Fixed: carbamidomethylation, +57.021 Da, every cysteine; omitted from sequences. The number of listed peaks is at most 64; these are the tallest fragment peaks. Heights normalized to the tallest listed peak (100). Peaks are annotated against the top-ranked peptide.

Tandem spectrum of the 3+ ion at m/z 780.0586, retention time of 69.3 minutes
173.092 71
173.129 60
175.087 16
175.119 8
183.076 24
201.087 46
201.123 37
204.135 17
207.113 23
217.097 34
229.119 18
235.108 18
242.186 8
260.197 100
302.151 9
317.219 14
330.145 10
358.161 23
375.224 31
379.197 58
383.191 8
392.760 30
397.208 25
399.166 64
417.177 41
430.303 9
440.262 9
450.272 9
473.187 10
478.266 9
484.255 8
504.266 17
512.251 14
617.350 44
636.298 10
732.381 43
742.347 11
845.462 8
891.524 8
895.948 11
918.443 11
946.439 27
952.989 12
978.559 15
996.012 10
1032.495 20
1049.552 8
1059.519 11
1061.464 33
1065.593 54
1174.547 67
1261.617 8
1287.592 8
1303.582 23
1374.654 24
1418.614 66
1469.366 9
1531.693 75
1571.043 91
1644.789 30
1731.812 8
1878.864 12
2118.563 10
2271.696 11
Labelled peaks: 260.197 is y2 +LK | 375.224 is y3 +D | 504.266 is y4 +E | 617.350 is y5 +I | 732.381 is y6 +D | 845.462 is y7 +I | 1049.552 is y9 +GF | 895.948 is y15^2 | 996.012 is y17^2 +SL | 201.087 is b2 +EA | 242.186 is y2-H2O | 183.076 is b2-H2O | 330.145 is b3-H2O | 417.177 is b4-H2O | 636.298 is b11-H2O^2 | 173.092 is a2 | 358.161 is DIE internal | 473.187 is DIED internal
Ranked matches:
  EAFSLIDQNRDGFIDIEDLK [0.99]
Modified residues: none
Formula: C103H160N26O36
Error: +2.2 ppm
Cleavages seen: 10 of 19
Protein's organism: Schistosoma mansoni
Measured neutral mass: 2337.154 Da
Residues whose order the peaks leave open: E1-A2, S4-L5, I6-D11, G12-F13, L19-K20

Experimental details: The sample was sourced from Schistosoma mansoni. Conditions of this sample: material: esophageal fragment; time: adult, 45 days after mouse infection. Digestion: trypsin.